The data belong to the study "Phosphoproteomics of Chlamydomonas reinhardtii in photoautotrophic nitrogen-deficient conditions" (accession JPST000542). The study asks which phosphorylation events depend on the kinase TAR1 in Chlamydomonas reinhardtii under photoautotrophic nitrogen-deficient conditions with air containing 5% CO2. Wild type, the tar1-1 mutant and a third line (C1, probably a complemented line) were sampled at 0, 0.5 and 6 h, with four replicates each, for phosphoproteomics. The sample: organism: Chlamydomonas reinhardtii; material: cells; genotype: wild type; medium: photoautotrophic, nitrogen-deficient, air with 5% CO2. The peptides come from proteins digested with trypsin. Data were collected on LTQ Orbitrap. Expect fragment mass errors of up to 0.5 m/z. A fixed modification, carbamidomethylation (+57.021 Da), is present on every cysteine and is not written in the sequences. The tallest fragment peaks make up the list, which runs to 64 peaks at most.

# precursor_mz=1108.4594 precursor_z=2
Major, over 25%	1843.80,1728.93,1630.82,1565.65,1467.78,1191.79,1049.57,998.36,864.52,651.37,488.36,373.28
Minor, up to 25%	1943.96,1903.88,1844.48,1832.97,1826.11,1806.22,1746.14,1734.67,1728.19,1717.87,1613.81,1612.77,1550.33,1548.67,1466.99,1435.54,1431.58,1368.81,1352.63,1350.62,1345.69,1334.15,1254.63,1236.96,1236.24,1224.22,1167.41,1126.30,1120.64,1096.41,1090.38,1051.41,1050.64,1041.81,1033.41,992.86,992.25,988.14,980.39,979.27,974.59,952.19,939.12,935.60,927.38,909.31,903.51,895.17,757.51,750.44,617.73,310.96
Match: GLAAADS[Phospho]DDEAAGGANVYDPTR
Assignment confidence: secure, 99%
Close rivals: none
Precursor mass error: -1.1 ppm
Matched intensity: 72%
Cleavages seen: 13 of 21
Measured neutral mass: 2214.904 Da
Order not fixed by the main ion series: G1-A3, S7-E10, P20-R22
Ions assigned: 373.28: y3, 488.36: y4, 651.37: y5, 750.44: y6, 864.52: y7, 935.60: y8, 1049.57: y10, 1120.64: y11, 1191.79: y12, 1717.87: y16, 1832.97: y17, 1903.88: y18, 988.14: y19^2+, 1096.41: b11, 1167.41: b12, 1352.63: b15, 1565.65: b17, 1728.93: b18, 1843.80: b19, 1734.67: y17-98, 903.51: y18-98^2+, 939.12: y19-98^2+, 927.38: b10-98, 998.36: b11-98, 1254.63: b15-98, 1368.81: b16-98, 1467.78: b17-98, 1548.67: b17-17, 1630.82: b18-98, 1943.96: b21-98, 974.59: y9-18 or y20-98^2+, 1050.64: y10 iso1